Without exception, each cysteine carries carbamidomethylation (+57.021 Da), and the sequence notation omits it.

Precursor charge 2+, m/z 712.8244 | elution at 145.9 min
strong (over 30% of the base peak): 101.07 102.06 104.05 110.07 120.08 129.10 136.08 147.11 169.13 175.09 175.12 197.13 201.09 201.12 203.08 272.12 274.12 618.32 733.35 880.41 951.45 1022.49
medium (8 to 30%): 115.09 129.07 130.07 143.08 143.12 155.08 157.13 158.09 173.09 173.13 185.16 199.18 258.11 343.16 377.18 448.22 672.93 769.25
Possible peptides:
1. MAAEAAFDAVASDR (confidence 99%)
Molecular formula: C59H93N17O22S | Precursor error: -4.2 ppm | Share of listed intensity explained: 60% | Bonds covered: 10 of 13 | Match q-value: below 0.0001 | Protein match: Electron transfer flavoprotein-ubiquinone oxidoreductase (BB3719, A0A0H3LU86) | Position in protein: 342-355 | Species: Bordetella bronchiseptica | Measured neutral mass: 1423.634 Da | Order not fixed by the main ion series: M1-A2, A9-V10, S12-D13
Fragment annotation: 175.12 (y1), 120.08 (immonium F), 201.09 (internal AE), 951.45 (y9), 175.09 (a2), 203.08 (b2), 274.12 (b3), 618.32 (y6), 880.41 (y8), 272.12 (internal AAE), 1022.49 (y10), 102.06 (immonium E), 104.05 (immonium M), 733.35 (y7), 448.22 (y4), 143.08 (internal AA), 115.09 (internal AA-CO), 343.16 (internal AAEA), 173.09 (internal AE-CO), 158.09 (y1-NH3), 377.18 (y3)

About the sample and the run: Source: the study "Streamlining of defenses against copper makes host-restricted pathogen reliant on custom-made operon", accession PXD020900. The sample derives from Bordetella bronchiseptica. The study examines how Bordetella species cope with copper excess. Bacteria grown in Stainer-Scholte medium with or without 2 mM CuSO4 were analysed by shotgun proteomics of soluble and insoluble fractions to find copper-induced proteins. Experimental condition: material: cells; medium: Stainer-Scholte medium. Protease used: trypsin. For these measurements the instrument was Q Exactive.